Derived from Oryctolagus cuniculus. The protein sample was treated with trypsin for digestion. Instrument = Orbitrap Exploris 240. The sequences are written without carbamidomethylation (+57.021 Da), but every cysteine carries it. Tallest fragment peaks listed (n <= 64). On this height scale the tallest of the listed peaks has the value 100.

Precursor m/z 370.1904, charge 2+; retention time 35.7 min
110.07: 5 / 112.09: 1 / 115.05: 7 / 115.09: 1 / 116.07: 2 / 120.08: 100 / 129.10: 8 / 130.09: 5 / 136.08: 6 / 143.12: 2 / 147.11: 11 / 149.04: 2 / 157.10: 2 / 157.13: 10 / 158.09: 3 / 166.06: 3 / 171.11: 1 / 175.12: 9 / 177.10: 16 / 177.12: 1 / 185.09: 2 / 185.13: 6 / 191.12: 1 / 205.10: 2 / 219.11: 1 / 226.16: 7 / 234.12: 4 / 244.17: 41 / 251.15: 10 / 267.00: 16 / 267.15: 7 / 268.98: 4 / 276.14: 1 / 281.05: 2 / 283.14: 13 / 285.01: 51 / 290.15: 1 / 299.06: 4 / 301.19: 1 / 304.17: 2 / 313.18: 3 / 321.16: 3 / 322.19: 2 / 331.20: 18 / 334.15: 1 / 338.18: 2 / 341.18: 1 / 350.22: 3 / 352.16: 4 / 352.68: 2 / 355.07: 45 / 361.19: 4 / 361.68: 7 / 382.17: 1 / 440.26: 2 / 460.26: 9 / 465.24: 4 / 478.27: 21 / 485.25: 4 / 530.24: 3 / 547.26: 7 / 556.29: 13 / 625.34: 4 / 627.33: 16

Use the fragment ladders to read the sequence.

Neutral mass 738.366 Da (precursor m/z 370.1904, 2+).

y ions, from the C-terminus, starting at water plus a proton (19.018):
y1 147.11: +128.09 = K
y2 244.17: +97.06 = P
y3 331.20: +87.03 = S
y4 478.27: +147.07 = F
y5 625.34: +147.07 = F
How far from the last y ion to MH+? 114.03 = a mass that would fit N, or G + G

So far the sequence reads [114.03 Da]FFSPK, with masses in place of the unread parts.

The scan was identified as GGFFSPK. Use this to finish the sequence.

114.03 Da is GG, whose residues add up to 114.043.
Peptide mass: 738.370 Da (calculated).

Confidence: very high, 99%
Annotation: 147.11 y1, 244.17 y2, 331.20 y3, 478.27 y4, 625.34 y5, 115.05 b2, 129.10 y1-H2O, 130.09 y1-NH3, 226.16 y2-H2O, 460.26 y4-H2O, 304.17 y5-H2O(2+), 234.12 a3, 361.19 prec-H2O(2+), 361.68 prec-NH3(2+), 157.10 int(SP-CO), 177.10 int(GF-CO), 185.09 int(SP), 205.10 int(GF), 382.17 int(FFS), 120.08 immonium F